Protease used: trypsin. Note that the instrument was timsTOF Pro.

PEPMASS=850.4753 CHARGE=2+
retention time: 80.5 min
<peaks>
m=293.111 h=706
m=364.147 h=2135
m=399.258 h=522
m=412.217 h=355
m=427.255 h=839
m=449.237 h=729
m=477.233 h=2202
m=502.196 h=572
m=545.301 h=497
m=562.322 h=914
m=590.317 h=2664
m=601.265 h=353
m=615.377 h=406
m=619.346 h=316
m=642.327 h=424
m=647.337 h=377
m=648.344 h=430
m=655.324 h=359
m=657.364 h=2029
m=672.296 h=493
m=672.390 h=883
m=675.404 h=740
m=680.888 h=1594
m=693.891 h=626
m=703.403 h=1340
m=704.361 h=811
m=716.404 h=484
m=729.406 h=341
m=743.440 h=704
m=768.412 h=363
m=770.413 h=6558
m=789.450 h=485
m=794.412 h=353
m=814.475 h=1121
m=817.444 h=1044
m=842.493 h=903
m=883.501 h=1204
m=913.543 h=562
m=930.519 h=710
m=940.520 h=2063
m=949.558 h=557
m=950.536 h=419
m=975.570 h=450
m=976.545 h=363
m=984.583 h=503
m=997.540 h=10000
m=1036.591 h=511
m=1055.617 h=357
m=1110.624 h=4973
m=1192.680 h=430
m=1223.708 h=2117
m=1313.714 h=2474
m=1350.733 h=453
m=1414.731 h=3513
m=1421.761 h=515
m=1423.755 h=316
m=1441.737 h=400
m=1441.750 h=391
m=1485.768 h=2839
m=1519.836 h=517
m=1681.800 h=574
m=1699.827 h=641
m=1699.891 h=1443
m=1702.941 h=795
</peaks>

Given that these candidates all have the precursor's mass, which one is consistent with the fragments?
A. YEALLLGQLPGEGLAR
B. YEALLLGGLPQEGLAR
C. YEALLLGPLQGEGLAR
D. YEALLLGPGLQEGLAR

Final answer: B, YEALLLGGLPQEGLAR. Matched b and y ions per candidate: 10 for A, 14 for B, 10 for C and 10 for D.

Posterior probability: 99%
Ion assignments:
| m/z | ion |
|---|---|
| 997.54 | y10 |
| 770.41 | y7 |
| 1110.62 | y11 |
| 590.32 | b5 |
| 477.23 | b4 |
| 364.15 | b3 |
| 1223.71 | y12 |
| 940.52 | y9 |
| 703.40 | b6 |
| 883.50 | y8 |
| 817.44 | b8 |
| 562.32 | a5 |
| 427.26 | int EALL |
| 675.40 | a6 |
| 449.24 | a4 |
| 930.52 | b9 |
| 293.11 | b2 |
| 1519.84 | y15-NH3 |
| 545.30 | y5 |
| 789.45 | a8 |